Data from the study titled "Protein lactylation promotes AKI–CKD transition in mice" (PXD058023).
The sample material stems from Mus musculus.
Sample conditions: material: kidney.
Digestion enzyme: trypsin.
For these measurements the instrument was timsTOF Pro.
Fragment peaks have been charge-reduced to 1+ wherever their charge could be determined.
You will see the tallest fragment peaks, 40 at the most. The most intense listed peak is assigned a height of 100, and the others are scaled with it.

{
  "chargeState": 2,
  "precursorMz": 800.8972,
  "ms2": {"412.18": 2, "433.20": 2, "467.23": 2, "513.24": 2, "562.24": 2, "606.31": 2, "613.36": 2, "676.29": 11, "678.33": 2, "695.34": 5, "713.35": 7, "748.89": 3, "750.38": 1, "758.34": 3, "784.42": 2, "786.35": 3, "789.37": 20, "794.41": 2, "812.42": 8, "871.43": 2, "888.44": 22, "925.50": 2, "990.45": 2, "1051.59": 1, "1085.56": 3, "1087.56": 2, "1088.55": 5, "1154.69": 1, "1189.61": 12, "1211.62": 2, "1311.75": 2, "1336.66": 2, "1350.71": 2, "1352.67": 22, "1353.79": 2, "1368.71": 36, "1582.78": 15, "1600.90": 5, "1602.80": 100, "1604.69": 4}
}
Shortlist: {"TFYTK(+72.02)VLNEEER": 0.75}
Peak assignments: y3 (433.20); y4 (562.24); y5 (676.29); y6 (789.37); y7 (888.44); y8 (1088.55); y9 (1189.61); y10 (1352.67); y11^2 (750.38); b3 (412.18); b5 (713.35); b6 (812.42); b7 (925.50); b5-H2O (695.34); b6-H2O (794.41); a6 (784.42)